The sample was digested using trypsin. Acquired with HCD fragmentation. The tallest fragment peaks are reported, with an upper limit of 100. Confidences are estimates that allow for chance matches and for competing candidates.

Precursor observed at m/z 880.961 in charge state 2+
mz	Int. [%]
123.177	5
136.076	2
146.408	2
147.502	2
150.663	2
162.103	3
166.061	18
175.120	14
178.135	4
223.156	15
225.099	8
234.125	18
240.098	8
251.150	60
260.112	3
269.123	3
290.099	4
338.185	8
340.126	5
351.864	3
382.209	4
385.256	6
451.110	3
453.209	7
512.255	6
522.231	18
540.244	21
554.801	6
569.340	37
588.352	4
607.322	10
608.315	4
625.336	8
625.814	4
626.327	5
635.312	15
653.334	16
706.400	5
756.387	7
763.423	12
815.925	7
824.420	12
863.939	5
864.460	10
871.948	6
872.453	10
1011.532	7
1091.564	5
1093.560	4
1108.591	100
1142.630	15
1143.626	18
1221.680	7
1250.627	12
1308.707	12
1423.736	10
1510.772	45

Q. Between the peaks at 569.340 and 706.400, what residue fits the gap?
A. The difference is 137.060, which corresponds to histidine (H), residue mass 137.059.

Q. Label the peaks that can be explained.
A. 175.120 = y1 +R; 385.256 = y3 +PL; 569.340 = y5 +PS; 706.400 = y6 +H; 763.423 = y7 +G; 864.460 = y8 +T; 1011.532 = y9 +F; 1108.591 = y10 +P; 554.801 = y10^2+; 1221.680 = y11 +L; 1308.707 = y12 +S; 1423.736 = y13 +D; 1510.772 = y14 +S; 824.420 = y15^2+ +H; 251.150 = b2 +LH; 338.185 = b3 +S; 453.209 = b4 +D; 540.244 = b5 +S; 653.334 = b6 +L; 1091.564 = y10-NH3; 522.231 = b5-H2O; 635.312 = b6-H2O; 223.156 = a2; 625.336 = a6; 871.948 = precursor-H2O^2+; 872.453 = precursor-NH3^2+; 225.099 = internal-HS; 290.099 = internal-SDS; 340.126 = internal-HSD

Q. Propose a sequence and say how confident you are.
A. LHSDSLPFTGHPSPLR (prob. 99%)

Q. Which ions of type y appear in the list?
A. y1, y3, y5, y6, y7, y8, y9, y10, y11, y12, y13, y14 and y15.